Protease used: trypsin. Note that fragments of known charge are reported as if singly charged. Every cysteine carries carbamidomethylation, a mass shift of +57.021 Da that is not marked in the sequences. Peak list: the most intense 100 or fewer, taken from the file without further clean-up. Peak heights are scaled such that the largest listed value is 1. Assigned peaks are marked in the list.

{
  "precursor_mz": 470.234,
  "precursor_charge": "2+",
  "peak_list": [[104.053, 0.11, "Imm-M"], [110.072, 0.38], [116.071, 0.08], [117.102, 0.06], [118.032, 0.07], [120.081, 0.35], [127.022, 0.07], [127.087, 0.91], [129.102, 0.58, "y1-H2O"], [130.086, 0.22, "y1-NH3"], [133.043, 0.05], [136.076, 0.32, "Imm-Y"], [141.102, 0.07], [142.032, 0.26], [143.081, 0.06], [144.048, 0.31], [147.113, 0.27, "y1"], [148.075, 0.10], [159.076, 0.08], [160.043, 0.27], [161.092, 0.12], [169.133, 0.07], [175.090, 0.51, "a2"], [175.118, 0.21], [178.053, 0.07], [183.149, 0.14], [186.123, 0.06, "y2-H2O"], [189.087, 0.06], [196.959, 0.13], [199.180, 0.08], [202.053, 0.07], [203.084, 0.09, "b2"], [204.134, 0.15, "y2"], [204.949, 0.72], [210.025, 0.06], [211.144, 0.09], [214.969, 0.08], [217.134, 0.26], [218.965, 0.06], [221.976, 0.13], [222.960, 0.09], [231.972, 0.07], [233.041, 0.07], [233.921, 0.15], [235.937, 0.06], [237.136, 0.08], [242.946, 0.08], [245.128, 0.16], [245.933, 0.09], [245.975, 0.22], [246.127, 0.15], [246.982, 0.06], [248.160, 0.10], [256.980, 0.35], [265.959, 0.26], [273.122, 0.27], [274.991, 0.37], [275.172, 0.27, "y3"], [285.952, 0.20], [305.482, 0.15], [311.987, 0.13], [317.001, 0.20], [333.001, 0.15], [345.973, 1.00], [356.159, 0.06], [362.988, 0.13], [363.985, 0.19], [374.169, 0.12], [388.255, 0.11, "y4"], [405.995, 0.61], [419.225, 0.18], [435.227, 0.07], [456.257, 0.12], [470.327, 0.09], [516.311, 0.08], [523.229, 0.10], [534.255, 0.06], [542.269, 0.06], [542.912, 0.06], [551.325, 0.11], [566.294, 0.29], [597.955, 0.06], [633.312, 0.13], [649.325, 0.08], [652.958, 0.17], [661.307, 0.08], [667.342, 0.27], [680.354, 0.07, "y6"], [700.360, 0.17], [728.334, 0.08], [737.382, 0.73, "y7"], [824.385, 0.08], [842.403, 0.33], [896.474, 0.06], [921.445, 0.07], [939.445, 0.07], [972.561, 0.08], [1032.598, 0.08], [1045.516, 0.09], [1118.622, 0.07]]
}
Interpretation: AMGEYLAGK - 0.99
PTMs: none | Chemical formula: C41H66N10O13S | Matched intensity: 20% | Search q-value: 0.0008 | Measured neutral mass: 938.453 Da | Order not fixed by the main ion series: A1-M2, E4-Y5